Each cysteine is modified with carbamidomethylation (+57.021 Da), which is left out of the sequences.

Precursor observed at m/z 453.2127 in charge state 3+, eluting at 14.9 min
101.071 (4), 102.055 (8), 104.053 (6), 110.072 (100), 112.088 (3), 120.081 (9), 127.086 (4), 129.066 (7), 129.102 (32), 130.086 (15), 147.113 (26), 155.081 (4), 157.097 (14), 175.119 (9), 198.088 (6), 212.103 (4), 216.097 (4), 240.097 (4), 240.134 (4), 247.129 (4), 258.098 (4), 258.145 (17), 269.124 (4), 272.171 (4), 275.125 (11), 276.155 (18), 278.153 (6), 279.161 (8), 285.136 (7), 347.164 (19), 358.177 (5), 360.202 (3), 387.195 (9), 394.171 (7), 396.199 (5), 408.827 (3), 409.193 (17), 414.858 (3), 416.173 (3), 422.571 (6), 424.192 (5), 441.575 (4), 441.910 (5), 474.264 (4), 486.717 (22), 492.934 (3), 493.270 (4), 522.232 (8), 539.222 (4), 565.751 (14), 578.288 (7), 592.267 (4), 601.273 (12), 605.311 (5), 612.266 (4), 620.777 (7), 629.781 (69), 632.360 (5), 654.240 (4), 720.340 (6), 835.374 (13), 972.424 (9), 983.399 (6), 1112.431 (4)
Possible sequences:
- VGASAHDDSLEEK, 99%
Elemental formula: C55H88N16O24; Monoisotopic mass: 1356.6157 Da; Precursor error: +0.4 ppm; Cleavages seen: 10 of 12; Source protein: Structure-specific endonuclease subunit SLX4 (SLX4, Q8IY92); Location: 279-291; Organism: Homo sapiens; Stretches of unproven order: S9-E11
Ion assignments: {"immonium H": 110.072, "y12^2": 629.781, "a2": 129.102, "y1": 147.113, "y8^2": 486.717, "y2": 276.155, "y2-18": 258.145, "y1-17": 130.086, "y10^2": 565.751, "b2": 157.097, "y7": 835.374, "y11^2": 601.273, "y8": 972.424, "y9^2": 522.232, "immonium E": 102.055, "int(GA)": 129.066, "y12-18^2": 620.777, "int(GAS-18)": 198.088, "y6": 720.340, "y5": 605.311, "int(GAS)": 216.097, "int(GA-28)": 101.071, "y11-18^2": 592.267}

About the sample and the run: Sample organism: Homo sapiens. Digest: trypsin. The technique used to fragment the peptides was HCD.